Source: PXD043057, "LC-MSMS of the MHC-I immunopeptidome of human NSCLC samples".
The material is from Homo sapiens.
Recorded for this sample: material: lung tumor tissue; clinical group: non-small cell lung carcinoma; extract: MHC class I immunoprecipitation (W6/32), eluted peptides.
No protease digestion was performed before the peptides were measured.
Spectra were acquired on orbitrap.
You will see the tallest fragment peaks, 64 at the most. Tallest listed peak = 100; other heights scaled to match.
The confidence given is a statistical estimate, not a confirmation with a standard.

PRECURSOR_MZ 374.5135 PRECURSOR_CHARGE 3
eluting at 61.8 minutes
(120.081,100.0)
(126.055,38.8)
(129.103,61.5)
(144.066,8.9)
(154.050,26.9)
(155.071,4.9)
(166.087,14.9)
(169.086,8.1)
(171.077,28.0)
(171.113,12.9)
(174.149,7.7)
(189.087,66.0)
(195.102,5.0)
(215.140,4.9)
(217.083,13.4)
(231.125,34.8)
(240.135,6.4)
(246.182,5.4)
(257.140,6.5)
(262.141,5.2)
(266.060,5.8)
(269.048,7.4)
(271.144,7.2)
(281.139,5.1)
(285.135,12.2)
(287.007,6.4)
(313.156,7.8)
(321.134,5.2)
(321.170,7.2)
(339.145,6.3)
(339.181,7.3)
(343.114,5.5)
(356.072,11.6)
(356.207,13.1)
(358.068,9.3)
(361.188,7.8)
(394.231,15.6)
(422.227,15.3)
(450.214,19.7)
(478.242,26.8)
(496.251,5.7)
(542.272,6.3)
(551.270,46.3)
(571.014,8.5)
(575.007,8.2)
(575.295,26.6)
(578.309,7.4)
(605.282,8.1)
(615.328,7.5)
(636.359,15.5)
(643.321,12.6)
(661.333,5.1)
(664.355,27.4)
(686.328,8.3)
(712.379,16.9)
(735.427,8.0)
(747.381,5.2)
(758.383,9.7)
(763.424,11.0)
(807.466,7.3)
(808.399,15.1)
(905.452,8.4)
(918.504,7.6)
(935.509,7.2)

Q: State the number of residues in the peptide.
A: It contains 9 residues.

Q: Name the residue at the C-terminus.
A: F = phenylalanine.

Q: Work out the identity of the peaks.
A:
| m/z | ion |
|---|---|
| 120.081 | immonium F |
| 189.087 | a(2) |
| 450.214 | y(3) |
| 808.399 | y(6) |
| 166.087 | y(1) |
| 217.083 | b(2) |
| 905.452 | y(7) |
| 313.156 | y(2) |
| 578.309 | y(4) |
| 542.272 | internal EKHF |
| 496.251 | internal TEKH |

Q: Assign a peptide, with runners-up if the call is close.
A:
1. SEPTEKHFF, 0.99